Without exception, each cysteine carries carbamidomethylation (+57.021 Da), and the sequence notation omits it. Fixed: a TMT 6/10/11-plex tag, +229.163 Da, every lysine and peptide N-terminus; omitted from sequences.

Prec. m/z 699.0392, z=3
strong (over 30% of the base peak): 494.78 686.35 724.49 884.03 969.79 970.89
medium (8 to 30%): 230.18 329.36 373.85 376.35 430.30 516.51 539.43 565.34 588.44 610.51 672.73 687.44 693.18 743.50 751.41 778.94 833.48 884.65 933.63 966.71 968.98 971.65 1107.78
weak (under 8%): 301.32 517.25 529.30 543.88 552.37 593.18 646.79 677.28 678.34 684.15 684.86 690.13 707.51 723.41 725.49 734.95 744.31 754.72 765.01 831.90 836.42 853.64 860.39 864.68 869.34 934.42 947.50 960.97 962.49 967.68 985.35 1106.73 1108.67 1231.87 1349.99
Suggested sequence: VTSAYLQDIENAYK and a sodium ion in place of a proton (+21.982 Da), position not fixed by the fragments (prob. 90%)
Annotated peaks: 686.35: b10++, 724.49: y4+, 884.03: y13++, 565.34: b8++, 833.48: y12++, 693.18: precursor-H2O+++, 743.50: b11++, 966.71: y6+, 376.35: y1+, 539.43: y2+, 430.30: b2+, 588.44: b4+, 610.51: y3+, 672.73: y9++, 751.41: b5+, 329.36: b1+, 778.94: b12++, 754.72: y10++, 552.37: y7++, 707.51: y4-NH3+, 864.68: b6+, 517.25: b3+, 853.64: y5+, 301.32: a1+, 967.68: y6+ iso1, 725.49: y4+ iso1

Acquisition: Sample from Mus musculus. Experimental condition: strain: Diversity Outbred; material: heart; mixed in run: 10 mice of ages 6, 12 and 18 months, both sexes. The proteins underwent trypsin digestion. Spectra from Orbitrap Fusion, fragmentation method CID. Fragment tolerance: 0.5 m/z.